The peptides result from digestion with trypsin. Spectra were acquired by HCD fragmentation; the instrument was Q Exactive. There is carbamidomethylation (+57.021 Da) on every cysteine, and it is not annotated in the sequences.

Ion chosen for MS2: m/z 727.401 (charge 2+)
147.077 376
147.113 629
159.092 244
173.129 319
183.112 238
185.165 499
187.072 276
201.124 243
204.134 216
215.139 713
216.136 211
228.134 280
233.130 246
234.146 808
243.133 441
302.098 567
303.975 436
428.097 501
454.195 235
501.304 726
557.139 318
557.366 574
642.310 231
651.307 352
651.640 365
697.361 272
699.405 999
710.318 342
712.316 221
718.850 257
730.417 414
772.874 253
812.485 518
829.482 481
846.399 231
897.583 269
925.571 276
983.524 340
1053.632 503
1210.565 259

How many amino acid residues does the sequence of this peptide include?
15 residues.

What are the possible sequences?
GEDVGALLPTPGLSK (confidence 0.99)

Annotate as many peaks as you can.
147.113 → y1 +K
234.146 → y2 +S
501.304 → y5 +PGL
699.405 → y7 +PT
812.485 → y8 +L
925.571 → y9 +L
1053.632 → y11 +GA
187.072 → b2 +GE
302.098 → b3 +D
642.310 → b7
216.136 → y2-H2O
228.134 → int. VGA

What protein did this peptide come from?
IgG receptor FcRn large subunit p51 (FCGRT, F6R592), residues 347 to 361.

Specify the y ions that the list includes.
y1, y2, y5, y7, y8, y9 and y11.